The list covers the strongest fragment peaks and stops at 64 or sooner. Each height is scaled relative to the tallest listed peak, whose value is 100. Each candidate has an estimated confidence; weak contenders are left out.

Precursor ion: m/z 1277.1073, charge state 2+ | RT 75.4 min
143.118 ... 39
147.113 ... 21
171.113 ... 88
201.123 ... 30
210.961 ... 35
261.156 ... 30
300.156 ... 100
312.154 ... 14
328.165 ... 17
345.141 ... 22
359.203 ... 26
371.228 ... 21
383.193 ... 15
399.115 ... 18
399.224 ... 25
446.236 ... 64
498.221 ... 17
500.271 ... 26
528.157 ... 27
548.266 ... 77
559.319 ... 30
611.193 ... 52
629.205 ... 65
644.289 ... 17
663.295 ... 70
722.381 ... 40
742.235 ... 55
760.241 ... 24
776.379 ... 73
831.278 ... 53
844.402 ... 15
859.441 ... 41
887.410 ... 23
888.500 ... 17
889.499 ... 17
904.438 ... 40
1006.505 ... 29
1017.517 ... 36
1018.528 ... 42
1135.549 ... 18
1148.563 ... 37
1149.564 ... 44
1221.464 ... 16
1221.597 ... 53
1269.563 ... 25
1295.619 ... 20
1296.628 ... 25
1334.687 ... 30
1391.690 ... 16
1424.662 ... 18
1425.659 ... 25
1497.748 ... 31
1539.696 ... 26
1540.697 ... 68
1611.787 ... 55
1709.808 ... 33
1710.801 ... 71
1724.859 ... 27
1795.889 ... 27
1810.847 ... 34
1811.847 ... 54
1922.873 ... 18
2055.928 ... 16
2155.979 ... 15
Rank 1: GLEVTDQTGIDEFMLQLDGTENK
Estimated probability: 99%
Precursor mass error: +1.9 ppm
Explained intensity: 47%
Bond coverage: 17 of 22
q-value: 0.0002
Protein match: Enolase (LOC116297526, A0A6P8I1G4)
Protein positions: 127-149
Residues whose order the peaks leave open: G1-L2, D6-Q7, G9-I10, G19-E21
Interpreted peaks:
300.156 b3
171.113 b2
548.266 y5
776.379 y7
663.295 y6
1811.847 y16 iso1
1149.564 y10 iso1
1018.528 y9 iso1
904.438 y8
143.118 a2
1148.563 y10
1017.517 y9
1810.847 y16
1709.808 y15
261.156 y2
500.271 b5
1539.696 y13
1425.659 y12 iso1
1296.628 y11 iso1
399.224 b4
887.410 y8-17
345.141 int. TDQ
147.113 y1
371.228 a4
1295.619 y11
1424.662 y12
844.402 b8

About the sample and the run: The sample was obtained from Actinia fragacea. Experimental condition: extract: SDT buffer protein extract, trypsin digest. Proteins were subjected to digestion with trypsin. How were the spectra acquired? On Q Exactive HF, using HCD.